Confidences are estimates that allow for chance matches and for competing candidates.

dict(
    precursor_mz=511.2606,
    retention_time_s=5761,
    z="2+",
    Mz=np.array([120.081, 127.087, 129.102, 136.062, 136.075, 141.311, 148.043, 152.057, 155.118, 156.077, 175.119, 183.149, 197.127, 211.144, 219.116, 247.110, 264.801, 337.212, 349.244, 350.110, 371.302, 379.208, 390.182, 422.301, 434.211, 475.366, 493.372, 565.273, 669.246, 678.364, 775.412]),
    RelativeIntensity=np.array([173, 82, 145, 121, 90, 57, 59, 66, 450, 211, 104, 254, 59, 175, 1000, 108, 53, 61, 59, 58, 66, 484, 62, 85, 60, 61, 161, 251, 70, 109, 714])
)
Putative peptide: M(+15.99)VPLADFGR, 99%
Molecular formula: C45H72N12O13S
Precursor error: +0.4 ppm
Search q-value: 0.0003
From protein: Aspergillopepsin, putaitve (AFUA_7G01200, Q4WAG2)
Residues: 220-228
Termini: one end was not made by the enzyme
Residues the ladder does not order: M1-V2, A5-D6, F7-G8
Labelled peaks: 175.119 is y1+, 379.208 is y3+, 565.273 is y5+, 678.364 is y6+, 775.412 is y7+, 247.110 is b2+, 219.116 is a2+, 183.149 is PL-CO internal, 197.127 is VP internal, 211.144 is PL internal, 120.081 is immonium F

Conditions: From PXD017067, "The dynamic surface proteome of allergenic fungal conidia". Sample details: strain: CEA10; material: resting conidia. Proteolytic enzyme: trypsin. Recorded on Q Exactive.